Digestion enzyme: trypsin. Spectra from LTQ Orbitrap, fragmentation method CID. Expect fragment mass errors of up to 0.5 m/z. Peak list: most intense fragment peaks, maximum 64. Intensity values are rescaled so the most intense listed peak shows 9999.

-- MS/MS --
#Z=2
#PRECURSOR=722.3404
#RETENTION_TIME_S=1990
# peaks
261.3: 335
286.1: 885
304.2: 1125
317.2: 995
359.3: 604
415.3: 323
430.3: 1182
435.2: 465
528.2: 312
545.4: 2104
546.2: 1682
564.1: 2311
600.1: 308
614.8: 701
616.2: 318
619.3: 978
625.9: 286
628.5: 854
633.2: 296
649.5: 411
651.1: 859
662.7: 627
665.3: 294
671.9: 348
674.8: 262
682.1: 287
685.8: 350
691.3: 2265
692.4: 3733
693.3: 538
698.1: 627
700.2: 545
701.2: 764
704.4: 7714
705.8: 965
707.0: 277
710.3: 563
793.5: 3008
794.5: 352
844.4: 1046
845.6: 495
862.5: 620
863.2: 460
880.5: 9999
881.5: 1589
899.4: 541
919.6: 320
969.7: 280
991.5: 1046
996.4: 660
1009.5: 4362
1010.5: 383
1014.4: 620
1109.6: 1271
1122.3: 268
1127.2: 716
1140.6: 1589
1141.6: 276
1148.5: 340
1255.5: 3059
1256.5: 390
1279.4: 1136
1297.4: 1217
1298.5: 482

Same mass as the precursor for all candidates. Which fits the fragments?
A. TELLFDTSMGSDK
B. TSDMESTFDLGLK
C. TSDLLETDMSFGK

B.

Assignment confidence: very strong
Assigned peaks: b3-H2O 286.1; b3 304.2; y3 317.2; y4 430.3; b4 435.2; y5-NH3 528.2; y5 545.4; b5 564.1; y11-H2O^2 619.3; y11^2 628.5; b6-H2O 633.2; b6 651.1; y12^2 671.9; y6 692.4; y6 13C 693.3; y7 793.5; y7 13C 794.5; y8-H2O 862.5; y8 880.5; y8 13C 881.5; b8 899.4; y9-H2O 991.5; b9-H2O 996.4; y9 1009.5; y9 13C 1010.5; b9 1014.4; b10-H2O 1109.6; y10 1140.6; y10 13C 1141.6; y11 1255.5; y11 13C 1256.5; b12 1297.4; b12 13C 1298.5